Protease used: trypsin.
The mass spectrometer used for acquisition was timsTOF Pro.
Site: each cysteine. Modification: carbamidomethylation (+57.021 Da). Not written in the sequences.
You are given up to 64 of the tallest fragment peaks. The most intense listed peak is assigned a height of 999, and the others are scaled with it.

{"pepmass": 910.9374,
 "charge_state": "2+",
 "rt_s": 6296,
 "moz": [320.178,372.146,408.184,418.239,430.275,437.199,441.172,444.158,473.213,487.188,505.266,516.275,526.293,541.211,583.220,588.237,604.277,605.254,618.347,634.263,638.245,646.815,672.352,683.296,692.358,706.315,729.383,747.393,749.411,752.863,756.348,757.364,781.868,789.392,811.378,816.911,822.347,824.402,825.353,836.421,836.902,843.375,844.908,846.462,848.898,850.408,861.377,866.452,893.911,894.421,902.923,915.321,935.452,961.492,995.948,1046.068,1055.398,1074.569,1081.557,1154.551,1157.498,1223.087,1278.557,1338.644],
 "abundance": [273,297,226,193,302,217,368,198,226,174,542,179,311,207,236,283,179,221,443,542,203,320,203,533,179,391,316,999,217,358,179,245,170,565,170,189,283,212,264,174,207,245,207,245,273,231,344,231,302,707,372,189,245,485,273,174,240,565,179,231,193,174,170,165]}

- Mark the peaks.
  b3 372.146 | y4 418.239 | y5 505.266 | y6 618.347 | y7-18 729.383 | y7 747.393 | y14^2+ 789.392 | b7-17 843.375 | y15-17^2+ 844.908 | y8 846.462 | y9 961.492 | y10 1074.569

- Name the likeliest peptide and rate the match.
  #1 DQQNFNLDVELSVSGR | high, 99%